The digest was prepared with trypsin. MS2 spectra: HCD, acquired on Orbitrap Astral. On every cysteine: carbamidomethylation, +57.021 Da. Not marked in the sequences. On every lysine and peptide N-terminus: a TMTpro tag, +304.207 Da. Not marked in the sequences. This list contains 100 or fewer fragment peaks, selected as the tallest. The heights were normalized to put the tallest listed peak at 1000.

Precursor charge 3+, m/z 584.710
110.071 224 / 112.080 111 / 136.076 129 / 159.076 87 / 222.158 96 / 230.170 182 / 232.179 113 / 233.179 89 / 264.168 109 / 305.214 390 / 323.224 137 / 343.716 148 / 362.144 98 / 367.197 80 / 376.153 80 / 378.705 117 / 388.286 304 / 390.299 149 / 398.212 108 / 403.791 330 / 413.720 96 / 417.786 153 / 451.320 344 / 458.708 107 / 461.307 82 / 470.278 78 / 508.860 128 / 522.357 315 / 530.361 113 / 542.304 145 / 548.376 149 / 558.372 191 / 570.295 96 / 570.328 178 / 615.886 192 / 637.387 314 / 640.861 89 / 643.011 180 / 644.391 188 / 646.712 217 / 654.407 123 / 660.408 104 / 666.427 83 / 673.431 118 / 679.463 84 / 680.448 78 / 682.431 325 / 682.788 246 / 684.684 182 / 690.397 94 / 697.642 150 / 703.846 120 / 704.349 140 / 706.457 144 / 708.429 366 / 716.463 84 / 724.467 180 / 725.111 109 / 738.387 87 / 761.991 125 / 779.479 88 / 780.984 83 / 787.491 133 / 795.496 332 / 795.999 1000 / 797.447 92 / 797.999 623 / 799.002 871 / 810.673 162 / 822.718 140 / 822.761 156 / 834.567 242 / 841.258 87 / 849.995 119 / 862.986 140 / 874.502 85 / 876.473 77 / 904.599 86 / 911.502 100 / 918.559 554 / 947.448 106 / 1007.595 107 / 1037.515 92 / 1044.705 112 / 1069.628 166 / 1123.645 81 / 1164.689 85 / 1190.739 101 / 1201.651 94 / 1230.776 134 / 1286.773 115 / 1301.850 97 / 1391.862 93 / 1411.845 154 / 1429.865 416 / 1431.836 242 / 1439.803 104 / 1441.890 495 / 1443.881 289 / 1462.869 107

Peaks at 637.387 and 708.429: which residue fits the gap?
The gap amounts to 71.042; the matching residue is alanine (A) at residue mass 71.037.

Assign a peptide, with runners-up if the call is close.
PKPIADAK
Reliability: 0.95

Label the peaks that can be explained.
451.32 is y1, 522.36 is y2, 637.39 is y3, 708.43 is y4, 918.56 is y6, 834.57 is b2, 417.79 is b2^2, 1044.71 is b4, 558.37 is b5^2, 1230.78 is b6, 615.89 is b6^2, 305.21 is cleaved tag

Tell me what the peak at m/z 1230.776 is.
m/z 1230.776: b6, the first 6 residues (PKPIAD), charge 1+.